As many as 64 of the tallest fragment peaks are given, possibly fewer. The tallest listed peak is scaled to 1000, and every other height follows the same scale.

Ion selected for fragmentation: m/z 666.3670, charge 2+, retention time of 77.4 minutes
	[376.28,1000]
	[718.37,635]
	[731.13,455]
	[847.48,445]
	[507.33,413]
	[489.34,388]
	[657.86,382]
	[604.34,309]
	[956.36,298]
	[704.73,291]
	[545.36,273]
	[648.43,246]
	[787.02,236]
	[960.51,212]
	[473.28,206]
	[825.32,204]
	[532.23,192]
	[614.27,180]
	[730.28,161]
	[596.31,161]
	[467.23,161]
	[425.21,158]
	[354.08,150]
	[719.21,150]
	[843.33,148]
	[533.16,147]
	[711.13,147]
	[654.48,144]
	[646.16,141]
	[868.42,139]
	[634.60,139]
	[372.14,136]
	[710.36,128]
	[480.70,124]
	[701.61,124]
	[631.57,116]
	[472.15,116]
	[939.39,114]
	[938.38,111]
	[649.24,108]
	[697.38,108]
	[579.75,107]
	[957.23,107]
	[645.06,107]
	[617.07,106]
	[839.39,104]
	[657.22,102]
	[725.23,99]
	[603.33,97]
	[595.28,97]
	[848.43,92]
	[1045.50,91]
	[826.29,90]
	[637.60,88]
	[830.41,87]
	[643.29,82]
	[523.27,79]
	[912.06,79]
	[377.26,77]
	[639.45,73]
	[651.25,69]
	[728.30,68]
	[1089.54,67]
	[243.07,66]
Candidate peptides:
  EIELENDLK[TMT6plex] (0.99)
Calculated monoisotopic mass: 1330.7183 Da; Precursor mass error: +0.9 ppm; Intensity explained: 52%; Cleavages seen: 7 of 8; Source protein: Tubulin-specific chaperone E (TBCE, Q15813); Protein positions: 502-510; Protein's organism: Homo sapiens; Measured neutral mass: 1330.719 Da; Order not fixed by the main ion series: E1-I2
Assignments:
	[376.28,1000] "y1+"
	[718.37,635] "y4+"
	[731.13,455] "unknown"
	[847.48,445] "y5+"
	[507.33,413] "unknown"
	[489.34,388] "y2+"
	[657.86,382] "unknown"
	[604.34,309] "y3+"
	[956.36,298] "b8+"
	[704.73,291] "unknown"
	[545.36,273] "y7++"
	[648.43,246] "unknown"
	[787.02,236] "unknown"
	[960.51,212] "y6+"
	[473.28,206] "unknown"
	[825.32,204] "b7-H2O+"
	[532.23,192] "unknown"
	[614.27,180] "b5+"
	[730.28,161] "unknown"
	[596.31,161] "b5-H2O+"
	[467.23,161] "b4-H2O+"
	[425.21,158] "unknown"
	[354.08,150] "b3-H2O+"
	[719.21,150] "y4+ M+1"
	[843.33,148] "b7+"
	[533.16,147] "unknown"
	[711.13,147] "unknown"
	[654.48,144] "unknown"
	[646.16,141] "unknown"
	[868.42,139] "unknown"
	[634.60,139] "unknown"
	[372.14,136] "b3+"
	[710.36,128] "b6-H2O+"
	[480.70,124] "y6++"
	[701.61,124] "unknown"
	[631.57,116] "unknown"
	[472.15,116] "unknown"
	[939.39,114] "b8-NH3+"
	[938.38,111] "b8-H2O+"
	[649.24,108] "unknown"
	[697.38,108] "unknown"
	[579.75,107] "unknown"
	[957.23,107] "b8+ M+1"
	[645.06,107] "unknown"
	[617.07,106] "unknown"
	[839.39,104] "unknown"
	[657.22,102] "p-H2O++"
	[725.23,99] "unknown"
	[603.33,97] "unknown"
	[595.28,97] "unknown"
	[848.43,92] "y5+ M+1"
	[1045.50,91] "unknown"
	[826.29,90] "unknown"
	[637.60,88] "unknown"
	[830.41,87] "y5-NH3+"
	[643.29,82] "unknown"
	[523.27,79] "unknown"
	[912.06,79] "unknown"
	[377.26,77] "y1+ M+1"
	[639.45,73] "unknown"
	[651.25,69] "unknown"
	[728.30,68] "b6+"
	[1089.54,67] "y7+"
	[243.07,66] "b2+"

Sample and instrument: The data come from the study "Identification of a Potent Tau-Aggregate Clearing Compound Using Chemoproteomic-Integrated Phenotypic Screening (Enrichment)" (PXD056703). Origin (species): Homo sapiens. Experimental condition: strain: SH-SY5Y; material: cell lysate; extract: streptavidin enrichment of probe-labelled proteins. Peptides were produced with trypsin as the protease. MS2 spectra: CID, acquired on Orbitrap Fusion Lumos. Fragment tolerance: 0.5 m/z.